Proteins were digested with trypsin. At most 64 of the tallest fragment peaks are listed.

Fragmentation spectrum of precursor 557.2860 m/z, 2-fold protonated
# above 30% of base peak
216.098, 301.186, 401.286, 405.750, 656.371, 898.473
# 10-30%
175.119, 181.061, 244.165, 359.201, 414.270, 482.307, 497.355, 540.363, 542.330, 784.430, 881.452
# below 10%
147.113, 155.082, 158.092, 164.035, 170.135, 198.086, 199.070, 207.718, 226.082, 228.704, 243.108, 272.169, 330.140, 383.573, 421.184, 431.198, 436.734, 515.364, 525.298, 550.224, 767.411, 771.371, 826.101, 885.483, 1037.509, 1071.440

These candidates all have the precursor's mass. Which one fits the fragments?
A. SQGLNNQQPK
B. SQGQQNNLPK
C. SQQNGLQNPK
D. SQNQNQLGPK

SQNQNQLGPK, choice D.

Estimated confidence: 0.99
What each peak is: 147.113 [y1] | 244.165 [y2] | 301.186 [y3] | 414.270 [y4] | 542.330 [y5] | 656.371 [y6] | 784.430 [y7] | 898.473 [y8] | 216.098 [b2] | 330.140 [b3] | 525.298 [y5-NH3] | 881.452 [y8-NH3] | 198.086 [b2-H2O] | 199.070 [b2-NH3] | 155.082 [int GP] | 243.108 [int QN]